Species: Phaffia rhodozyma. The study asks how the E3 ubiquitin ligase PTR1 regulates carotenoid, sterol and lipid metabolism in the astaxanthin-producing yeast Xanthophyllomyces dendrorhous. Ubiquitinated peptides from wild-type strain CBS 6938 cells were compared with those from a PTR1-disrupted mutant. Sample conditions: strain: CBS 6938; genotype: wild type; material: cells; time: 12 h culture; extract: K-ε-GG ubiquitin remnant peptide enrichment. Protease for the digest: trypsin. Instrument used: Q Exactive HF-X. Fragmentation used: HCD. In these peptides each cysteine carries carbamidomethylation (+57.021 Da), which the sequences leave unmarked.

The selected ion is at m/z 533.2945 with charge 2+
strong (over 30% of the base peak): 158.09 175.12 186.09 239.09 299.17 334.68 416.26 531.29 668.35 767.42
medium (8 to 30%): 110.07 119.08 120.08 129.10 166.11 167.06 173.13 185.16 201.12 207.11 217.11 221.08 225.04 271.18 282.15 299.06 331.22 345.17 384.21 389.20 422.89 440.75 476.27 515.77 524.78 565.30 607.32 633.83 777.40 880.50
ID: NALVHDGLAR
P(correct): 0.99
Lower-ranked matches: none found
Modified residues: none; Calculated monoisotopic mass: 1064.5727 Da; Precursor error: +1.6 ppm; Share of listed intensity explained: 65%; Cleavages seen: 7 of 9; Protein match: 40S ribosomal protein S12 (A0A0F7SMC9); Location: 40-49; Species: Phaffia rhodozyma
Marked peaks: 175.12: y1 | 416.26: y4 | 531.29: y5 | 668.35: y6 | 334.68: y6^2 | 767.42: y7 | 384.21: y7^2 | 880.50: y8 | 440.75: y8^2 | 476.27: y9^2 | 186.09: b2 | 299.17: b3 | 282.15: b3-17 | 345.17: b7-18^2 | 158.09: a2 | 271.18: a3 | 524.78: prec-17^2 | 110.07: immonium H